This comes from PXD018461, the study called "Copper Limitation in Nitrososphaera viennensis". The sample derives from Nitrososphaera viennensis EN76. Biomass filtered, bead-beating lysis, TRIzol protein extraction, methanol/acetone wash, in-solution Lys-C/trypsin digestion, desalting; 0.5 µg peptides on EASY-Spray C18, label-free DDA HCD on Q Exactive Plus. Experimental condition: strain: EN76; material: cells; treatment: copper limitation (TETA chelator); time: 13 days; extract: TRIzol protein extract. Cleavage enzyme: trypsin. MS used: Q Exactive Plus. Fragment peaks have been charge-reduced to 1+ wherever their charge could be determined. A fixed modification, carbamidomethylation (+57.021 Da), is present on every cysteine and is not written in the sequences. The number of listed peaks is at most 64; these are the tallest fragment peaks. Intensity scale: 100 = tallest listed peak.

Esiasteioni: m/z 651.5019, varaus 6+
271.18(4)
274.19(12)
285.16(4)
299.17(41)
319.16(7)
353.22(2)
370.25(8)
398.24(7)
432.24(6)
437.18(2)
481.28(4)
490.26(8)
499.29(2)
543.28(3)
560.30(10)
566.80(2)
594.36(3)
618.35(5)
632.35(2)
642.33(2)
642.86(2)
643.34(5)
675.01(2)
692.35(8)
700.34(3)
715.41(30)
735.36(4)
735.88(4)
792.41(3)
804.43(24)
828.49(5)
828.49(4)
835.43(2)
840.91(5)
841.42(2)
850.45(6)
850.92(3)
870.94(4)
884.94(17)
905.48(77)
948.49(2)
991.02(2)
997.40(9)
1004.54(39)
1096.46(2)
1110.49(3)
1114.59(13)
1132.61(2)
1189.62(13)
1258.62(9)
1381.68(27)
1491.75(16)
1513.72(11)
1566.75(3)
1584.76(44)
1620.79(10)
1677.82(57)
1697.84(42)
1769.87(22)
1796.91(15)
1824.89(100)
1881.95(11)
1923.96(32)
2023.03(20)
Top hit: ALDSPHVGHVVREADNAIVVFGEGGDRYDIPKSEVR
Probability: 90%
Chemical formula: C170H267N51O55 | Calculated monoisotopic mass: 3902.9664 Da | Backbone bonds with an ion: 14 of 35
Ions assigned: 274.19: y2, 299.17: int(NAI), 398.24: int(NAIV), 437.18: int(DSPH), 490.26: y4, 618.35: y5, 675.01: y18^3, 715.41: y6, 792.41: b15^2, 828.49: y7, 840.91: b16-NH3^2, 884.94: b17^2, 991.02: b19^2, 1491.75: y13, 1566.75: b15-NH3, 1620.79: y14, 1677.82: y15, 1697.84: b16, 1824.89: y16, 1881.95: b18, 1923.96: y17, 2023.03: y18